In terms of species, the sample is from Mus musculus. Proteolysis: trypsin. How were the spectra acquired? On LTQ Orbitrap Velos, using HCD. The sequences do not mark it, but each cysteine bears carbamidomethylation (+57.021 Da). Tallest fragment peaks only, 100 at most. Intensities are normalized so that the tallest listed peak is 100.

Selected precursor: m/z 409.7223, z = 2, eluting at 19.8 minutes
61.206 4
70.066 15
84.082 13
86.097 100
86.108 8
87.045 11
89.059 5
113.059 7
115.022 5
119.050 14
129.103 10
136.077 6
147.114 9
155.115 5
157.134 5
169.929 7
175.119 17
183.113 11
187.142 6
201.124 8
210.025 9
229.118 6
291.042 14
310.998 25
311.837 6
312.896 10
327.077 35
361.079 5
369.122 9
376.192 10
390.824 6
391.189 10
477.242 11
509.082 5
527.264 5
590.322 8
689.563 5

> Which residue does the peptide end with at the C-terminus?
R = arginine.

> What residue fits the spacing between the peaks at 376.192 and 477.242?
That is a gap of 101.050, so it matches threonine (T) (residue mass 101.048).

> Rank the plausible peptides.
{"LDLTSNR": "90%"}

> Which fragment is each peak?
immonium L/I 86.097
y(1) 175.119
a(2) 201.124
b(2) 229.118
y(3) 376.192
y(4) 477.242
y(5) 590.322

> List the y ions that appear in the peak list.
y1, y3, y4 and y5.

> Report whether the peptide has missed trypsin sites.
Missed cleavages: none.

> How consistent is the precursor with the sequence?
Error +0.8 ppm vs. calculated m/z 409.7220.

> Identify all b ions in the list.
b2.